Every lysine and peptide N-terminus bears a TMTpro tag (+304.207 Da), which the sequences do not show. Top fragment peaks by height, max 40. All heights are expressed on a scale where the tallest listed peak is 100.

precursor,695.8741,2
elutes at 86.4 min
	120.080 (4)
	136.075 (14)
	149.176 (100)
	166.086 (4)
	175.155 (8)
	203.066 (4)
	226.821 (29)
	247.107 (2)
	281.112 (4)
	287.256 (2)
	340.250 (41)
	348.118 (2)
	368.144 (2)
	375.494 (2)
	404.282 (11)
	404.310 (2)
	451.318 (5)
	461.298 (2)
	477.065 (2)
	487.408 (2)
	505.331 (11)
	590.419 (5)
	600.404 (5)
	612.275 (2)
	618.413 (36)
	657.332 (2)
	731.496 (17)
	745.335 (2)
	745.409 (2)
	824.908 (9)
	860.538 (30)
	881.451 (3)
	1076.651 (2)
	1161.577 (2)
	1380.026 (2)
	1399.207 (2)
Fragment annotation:
  166.09 y1 +F
  281.11 y2 +D
  368.14 y3 +S
  404.28 b1 +V
  505.33 b2 +T
  618.41 b3 +I
  731.50 b4 +I
  860.54 b5 +E
  600.40 b3-H2O
  590.42 a3
  120.08 imm F
  136.08 imm Y
Call: VTIIEYSDF [0.99]
Formula: C59[13C]7H100N10[15N]2O20 | Calculated mass: 1389.7352 Da | Precursor error: -1.1 ppm | Backbone bonds with an ion: 8 of 8 | Neutral mass: 1389.734 Da

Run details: Proteins were proteolysed with trypsin. Instrument of acquisition: Orbitrap Fusion Lumos.